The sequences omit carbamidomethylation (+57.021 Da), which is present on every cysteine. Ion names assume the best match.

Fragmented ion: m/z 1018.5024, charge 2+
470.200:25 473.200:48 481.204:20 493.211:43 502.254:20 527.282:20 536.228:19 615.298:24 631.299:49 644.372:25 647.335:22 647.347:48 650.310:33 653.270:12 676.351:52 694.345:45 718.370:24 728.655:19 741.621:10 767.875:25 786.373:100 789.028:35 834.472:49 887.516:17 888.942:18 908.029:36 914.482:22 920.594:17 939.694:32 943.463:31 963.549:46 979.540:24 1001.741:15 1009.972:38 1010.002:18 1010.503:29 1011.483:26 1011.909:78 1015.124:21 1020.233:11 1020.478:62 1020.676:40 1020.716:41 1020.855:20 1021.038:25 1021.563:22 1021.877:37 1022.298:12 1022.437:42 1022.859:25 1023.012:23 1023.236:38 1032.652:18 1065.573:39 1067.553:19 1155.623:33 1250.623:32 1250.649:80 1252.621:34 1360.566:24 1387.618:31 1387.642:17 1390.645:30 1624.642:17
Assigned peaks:
- 647.347: y6
- 718.370: y7
- 1065.573: y10
- 1250.649: y12
- 694.345: y13^2
- 888.942: y16^2
- 502.254: b5
- 786.373: b7
- 631.299: b6-H2O
- 1010.002: precursor-NH3^2
- 1010.503: precursor-NH3^2 iso1
Peptide: ATSEIFHGQSFLATGSNLR [fair]
Observed mass: 2034.990 Da

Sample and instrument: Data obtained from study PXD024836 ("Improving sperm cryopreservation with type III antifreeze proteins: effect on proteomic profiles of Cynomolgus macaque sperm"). Conditions of this sample: organism: Macaca fascicularis; material: sperm. Proteolysis: trypsin. Measured on timsTOF Pro.